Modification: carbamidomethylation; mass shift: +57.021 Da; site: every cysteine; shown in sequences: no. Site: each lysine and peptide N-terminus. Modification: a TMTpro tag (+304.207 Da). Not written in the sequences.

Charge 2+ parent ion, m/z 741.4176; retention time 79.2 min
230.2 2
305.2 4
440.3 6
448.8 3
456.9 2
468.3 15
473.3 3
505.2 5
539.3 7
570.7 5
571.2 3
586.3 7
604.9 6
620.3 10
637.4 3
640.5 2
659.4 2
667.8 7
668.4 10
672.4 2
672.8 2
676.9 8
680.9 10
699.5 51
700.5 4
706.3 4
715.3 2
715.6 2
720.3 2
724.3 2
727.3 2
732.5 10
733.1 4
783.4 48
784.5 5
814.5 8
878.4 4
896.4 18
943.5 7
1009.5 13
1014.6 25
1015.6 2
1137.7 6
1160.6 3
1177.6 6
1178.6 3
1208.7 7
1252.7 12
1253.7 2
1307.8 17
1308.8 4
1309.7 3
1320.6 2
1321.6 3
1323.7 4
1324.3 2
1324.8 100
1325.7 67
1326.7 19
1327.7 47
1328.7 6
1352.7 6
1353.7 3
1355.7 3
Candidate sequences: {"YAEDIIQAVR": 0.99}
Molecular formula: C60[13C]7H109N15[15N]2O20 | Calculated mass: 1480.8210 Da | Bonds covered: 9 of 9 | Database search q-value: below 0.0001 | Source protein: TIR domain-containing protein (KY5_1256, A0A291Q477) | Position in protein: 46-55 | Species: Streptomyces formicae | Measured neutral mass: 1480.821 Da | Residues whose order the peaks leave open: none
Fragment ions: y(4) at 473.3, y(5) at 586.3, y(6) at 699.5, y(7) at 814.5, y(8) at 943.5, y(9) at 1014.6, b(1) at 468.3, b(2) at 539.3, b(3) at 668.4, b(4) at 783.4, b(5) at 896.4, b(6) at 1009.5, b(7) at 1137.7, b(8) at 1208.7, b(9) at 1307.8, b(5)-H2O at 878.4, a(1) at 440.3, parent-H2O^2 at 732.5, y(6) M+1 at 700.5, b(4) M+1 at 784.5, y(9) M+1 at 1015.6, b(9) M+1 at 1308.8

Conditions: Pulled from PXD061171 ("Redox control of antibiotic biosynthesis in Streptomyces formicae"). Biological source: Streptomyces formicae. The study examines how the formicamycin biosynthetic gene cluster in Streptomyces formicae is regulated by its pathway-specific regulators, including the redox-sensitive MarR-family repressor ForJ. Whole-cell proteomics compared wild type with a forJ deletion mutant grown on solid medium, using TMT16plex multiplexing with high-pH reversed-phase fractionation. Recorded for this sample: material: whole-cell biomass; medium: SFM agar; time: 5 days growth. The digestion used trypsin. MS instrument: Orbitrap Eclipse | fragmentation: CID. Fragment masses are of low resolution, good to about 0.5 m/z.